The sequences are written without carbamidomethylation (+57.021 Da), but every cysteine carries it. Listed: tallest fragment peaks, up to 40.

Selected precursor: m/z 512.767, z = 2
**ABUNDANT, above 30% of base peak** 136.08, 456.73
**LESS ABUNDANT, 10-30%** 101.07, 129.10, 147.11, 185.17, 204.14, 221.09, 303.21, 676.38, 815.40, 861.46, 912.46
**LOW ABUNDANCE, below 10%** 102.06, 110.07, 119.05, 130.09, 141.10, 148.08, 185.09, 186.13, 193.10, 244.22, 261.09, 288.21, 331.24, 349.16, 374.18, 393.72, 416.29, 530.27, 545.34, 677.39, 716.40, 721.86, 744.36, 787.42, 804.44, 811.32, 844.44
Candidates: {"YGQMELVGK": "99%"}
Modified residues: none | Explained intensity: 70% | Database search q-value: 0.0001 | From protein: SRPBCC domain-containing protein (RAK27_13195, A0AAW9KBR0) | Protein positions: 117-125 | Order not shown by the fragments: none
Interpreted peaks: imm(Q) (101.07) | imm(E) (102.06) | y(1)-H2O (129.10) | y(1)-NH3 (130.09) | imm(Y) (136.08) | y(1) (147.11) | y(2)-H2O (186.13) | a(2) (193.10) | y(2) (204.14) | b(2) (221.09) | int(ME) (261.09) | y(3) (303.21) | b(3) (349.16) | int(MEL) (374.18) | y(7)-H2O^2+ (393.72) | y(4) (416.29) | y(5) (545.34) | y(6) (676.38) | y(7)-NH3 (787.42) | y(7) (804.44) | y(8)-NH3 (844.44) | y(8) (861.46)
Likely interfering peptide: IPADVYGYK, 2+, precursor 513.28. Ions: y(4) (530.27) | y(6) (744.36) | y(7) (815.40) | y(8) (912.46)

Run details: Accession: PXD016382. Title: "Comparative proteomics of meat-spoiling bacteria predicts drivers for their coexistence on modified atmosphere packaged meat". Experimental condition: material: bacterial cells; medium: meat simulation medium; time: exponential growth phase. Peptides were produced with trypsin as the protease. These are HCD spectra acquired on Q Exactive HF-X.